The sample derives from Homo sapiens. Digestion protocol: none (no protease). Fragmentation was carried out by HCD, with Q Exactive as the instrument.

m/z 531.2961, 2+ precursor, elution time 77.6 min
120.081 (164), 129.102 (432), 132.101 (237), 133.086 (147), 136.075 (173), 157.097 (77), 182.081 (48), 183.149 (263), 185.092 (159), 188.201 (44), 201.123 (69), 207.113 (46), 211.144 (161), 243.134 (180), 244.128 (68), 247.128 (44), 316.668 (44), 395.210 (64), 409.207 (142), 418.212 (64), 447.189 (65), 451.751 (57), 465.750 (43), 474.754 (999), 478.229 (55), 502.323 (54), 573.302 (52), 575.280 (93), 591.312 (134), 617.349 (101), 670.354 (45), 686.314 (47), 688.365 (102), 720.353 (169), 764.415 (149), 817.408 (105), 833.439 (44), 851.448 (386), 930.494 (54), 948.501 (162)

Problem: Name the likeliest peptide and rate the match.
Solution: LPSFDKLEL
Assignment confidence: high, 99%

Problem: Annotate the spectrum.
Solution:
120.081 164 imm(F)
129.102 432 ?
132.101 237 y1
133.086 147 ?
136.075 173 ?
157.097 77 PS-CO internal
182.081 48 ?
183.149 263 a2
185.092 159 PS internal
188.201 44 ?
201.123 69 ?
207.113 46 ?
211.144 161 b2
243.134 180 y2-H2O
244.128 68 DK internal
247.128 44 ?
316.668 44 ?
395.210 64 ?
409.207 142 ?
418.212 64 ?
447.189 65 PSFD internal
451.751 57 ?
465.750 43 b8++
474.754 999 y8++
478.229 55 SFDK internal
502.323 54 y4
573.302 52 ?
575.280 93 PSFDK internal
591.312 134 ?
617.349 101 y5
670.354 45 b6-H2O
686.314 47 ?
688.365 102 b6
720.353 169 ?
764.415 149 y6
817.408 105 ?
833.439 44 y7-H2O
851.448 386 y7
930.494 54 b8
948.501 162 y8

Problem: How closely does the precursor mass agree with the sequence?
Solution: Expected m/z 531.2975; deviation -2.6 ppm.

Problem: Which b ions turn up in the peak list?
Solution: b2, b6 and b8.

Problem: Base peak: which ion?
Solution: m/z 474.754 = y8++; the last 8 residues (PSFDKLEL), charge 2+.

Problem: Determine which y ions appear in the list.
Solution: y1, y4, y5, y6, y7 and y8.